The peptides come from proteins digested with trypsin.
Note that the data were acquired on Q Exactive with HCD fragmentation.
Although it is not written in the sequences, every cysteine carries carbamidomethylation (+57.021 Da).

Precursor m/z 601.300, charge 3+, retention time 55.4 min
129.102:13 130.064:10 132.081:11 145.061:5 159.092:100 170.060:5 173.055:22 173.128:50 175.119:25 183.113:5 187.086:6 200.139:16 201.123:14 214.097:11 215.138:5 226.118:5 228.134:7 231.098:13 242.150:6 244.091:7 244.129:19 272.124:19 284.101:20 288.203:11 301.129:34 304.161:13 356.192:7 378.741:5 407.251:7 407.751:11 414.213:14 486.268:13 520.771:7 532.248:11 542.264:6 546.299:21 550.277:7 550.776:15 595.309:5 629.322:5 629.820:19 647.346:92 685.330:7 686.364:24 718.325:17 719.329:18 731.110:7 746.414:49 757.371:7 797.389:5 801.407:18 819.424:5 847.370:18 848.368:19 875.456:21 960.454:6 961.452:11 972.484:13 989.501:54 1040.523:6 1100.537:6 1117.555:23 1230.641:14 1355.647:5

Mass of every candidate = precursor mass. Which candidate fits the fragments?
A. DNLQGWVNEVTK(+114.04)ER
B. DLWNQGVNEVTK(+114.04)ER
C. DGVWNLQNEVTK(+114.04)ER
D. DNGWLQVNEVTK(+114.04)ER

Final answer: C, DGVWNLQNEVTK(+114.04)ER. Compare the matched b and y ions: 7 for A, 7 for B, 12 for C and 7 for D.

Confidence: 0.99
Peak labels:
W immonium: 159.092
y4: 647.346
y7: 989.501
internal VT-CO: 173.128
y5: 746.414
internal WN: 301.129
y1: 175.119
y8: 1117.555
b2: 173.055
y3: 546.299
y6: 875.456
a3: 244.129
b3: 272.124
internal NL-CO: 200.139
y9: 1230.641
internal VT: 201.123
internal WNL: 414.213
y2: 304.161
internal NL: 228.134
b6: 685.330
y8-H2O^2+: 550.277
y11-NH3^2+: 757.371
internal NLQ: 356.192
internal NE: 244.091
y8-NH3: 1100.537
internal LQ: 242.150
a2: 145.061
internal VT-H2O: 183.113